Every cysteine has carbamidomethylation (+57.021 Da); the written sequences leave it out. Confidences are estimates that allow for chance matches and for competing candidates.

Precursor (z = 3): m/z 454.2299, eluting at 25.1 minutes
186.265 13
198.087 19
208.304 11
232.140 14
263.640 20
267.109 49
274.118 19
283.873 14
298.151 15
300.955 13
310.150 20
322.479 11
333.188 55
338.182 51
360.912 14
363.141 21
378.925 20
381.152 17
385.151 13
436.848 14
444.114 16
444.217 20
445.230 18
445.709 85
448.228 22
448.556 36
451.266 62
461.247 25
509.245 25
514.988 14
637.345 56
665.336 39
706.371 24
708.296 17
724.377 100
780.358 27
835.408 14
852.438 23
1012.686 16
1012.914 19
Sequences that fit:
* HENKQSWLYR: 99%
Mods: none
Calculated mass: 1359.6684 Da
Cleavages seen: 7 of 9
Source protein: homogentisate 1,2-dioxygenase (CTHT_0044520, G0S946)
Protein positions: 60-69
Organism: Chaetomium thermophilum
Precursor neutral mass: 1359.668 Da
Identified fragments:
b2	267.109
internal SW	274.118
b5-H2O^2	310.150
y2	338.182
b3-H2O	363.141
b3	381.152
prec-H2O^3	448.228
prec-NH3^3	448.556
y3	451.266
b4	509.245
y4	637.345
y5-H2O	706.371
y5	724.377
y6-NH3	835.408
y6	852.438

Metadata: The analysed material came from Thermochaetoides thermophila. The protease used was trypsin. Spectra from Orbitrap Fusion Lumos, fragmentation method HCD.